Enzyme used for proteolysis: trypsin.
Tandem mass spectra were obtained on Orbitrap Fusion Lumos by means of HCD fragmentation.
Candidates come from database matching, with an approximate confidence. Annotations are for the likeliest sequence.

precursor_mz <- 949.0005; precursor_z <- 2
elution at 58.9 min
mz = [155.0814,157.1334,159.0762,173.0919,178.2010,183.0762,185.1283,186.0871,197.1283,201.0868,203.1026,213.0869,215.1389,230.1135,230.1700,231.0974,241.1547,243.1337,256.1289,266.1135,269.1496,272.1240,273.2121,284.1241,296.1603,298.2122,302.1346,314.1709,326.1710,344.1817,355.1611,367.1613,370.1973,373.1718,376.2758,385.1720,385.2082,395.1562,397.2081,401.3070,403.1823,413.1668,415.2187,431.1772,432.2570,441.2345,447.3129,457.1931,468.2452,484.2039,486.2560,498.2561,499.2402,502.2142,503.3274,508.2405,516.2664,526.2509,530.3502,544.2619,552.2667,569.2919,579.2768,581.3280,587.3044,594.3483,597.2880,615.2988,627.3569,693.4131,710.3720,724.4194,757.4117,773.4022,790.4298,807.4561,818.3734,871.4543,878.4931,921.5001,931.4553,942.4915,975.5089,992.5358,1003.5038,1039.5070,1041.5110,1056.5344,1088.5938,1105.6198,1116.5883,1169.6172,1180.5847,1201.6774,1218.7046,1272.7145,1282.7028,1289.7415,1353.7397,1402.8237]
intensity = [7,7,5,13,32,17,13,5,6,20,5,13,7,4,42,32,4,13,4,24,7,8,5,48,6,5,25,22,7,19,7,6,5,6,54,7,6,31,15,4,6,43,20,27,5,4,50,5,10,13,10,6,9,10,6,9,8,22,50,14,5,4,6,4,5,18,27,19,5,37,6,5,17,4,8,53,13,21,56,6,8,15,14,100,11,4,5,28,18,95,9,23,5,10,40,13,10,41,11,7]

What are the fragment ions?
173.0919 [a2], 183.0762 [b2-H2O], 201.0868 [b2], 230.1700 [cleaved tag], 284.1241 [b3-H2O], 296.1603 [int. EIA-H2O], 298.2122 [int. IAI], 302.1346 [b3], 314.1709 [int. EIA], 326.1710 [int. TEI-H2O], 344.1817 [int. TEI], 376.2758 [y1], 403.1823 [a4], 413.1668 [b4-H2O], 415.2187 [int. ATEI], 431.1772 [b4], 447.3129 [y2], 516.2664 [a5], 526.2509 [b5-H2O], 530.3502 [y3-CH4SO], 544.2619 [b5], 587.3044 [a6], 594.3483 [y3], 597.2880 [b6-H2O], 615.2988 [b6], 693.4131 [y4-CH4SO], 710.3720 [b7-H2O], 757.4117 [y4], 807.4561 [y5-CH4SO], 871.4543 [y5], 878.4931 [y6-CH4SO], 942.4915 [y6], 992.5358 [y7-CH4SO], 1039.5070 [y7-NH3], 1056.5344 [y7], 1105.6198 [y8-CH4SO], 1169.6172 [y8], 1218.7046 [y9-CH4SO], 1282.7028 [y9], 1289.7415 [y10-CH4SO], 1353.7397 [y10], 1402.8237 [y11-CH4SO]

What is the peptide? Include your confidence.
EATEIAILNANYM(ox)AK(tmt)
Confidence in the match: 0.99